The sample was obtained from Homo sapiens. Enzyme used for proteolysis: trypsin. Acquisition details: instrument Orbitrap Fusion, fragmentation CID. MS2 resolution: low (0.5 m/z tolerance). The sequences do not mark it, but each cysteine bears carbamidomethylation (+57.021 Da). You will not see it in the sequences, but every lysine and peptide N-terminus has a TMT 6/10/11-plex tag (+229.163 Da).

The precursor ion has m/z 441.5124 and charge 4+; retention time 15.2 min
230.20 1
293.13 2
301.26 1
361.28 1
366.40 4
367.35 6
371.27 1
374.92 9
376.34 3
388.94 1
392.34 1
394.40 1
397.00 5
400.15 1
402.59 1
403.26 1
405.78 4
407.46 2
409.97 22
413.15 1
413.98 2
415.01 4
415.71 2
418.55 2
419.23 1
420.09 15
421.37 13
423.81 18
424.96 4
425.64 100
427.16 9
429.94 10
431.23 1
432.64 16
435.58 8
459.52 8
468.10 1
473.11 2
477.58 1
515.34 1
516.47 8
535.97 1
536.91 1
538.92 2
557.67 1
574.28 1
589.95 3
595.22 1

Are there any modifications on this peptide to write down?
Yes. Mods: oxidation on M3 and oxidation on M4.

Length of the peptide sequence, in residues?
Its length is 9 residues.

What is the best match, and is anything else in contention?
AHM[Oxidation]M[Oxidation]NAIKK
Estimated probability: 0.99
Other candidates: -

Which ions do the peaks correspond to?
293.13 = b3(2+), 376.34 = y1, 423.81 = b5(2+) or y3(2+), 589.95 = y6(2+)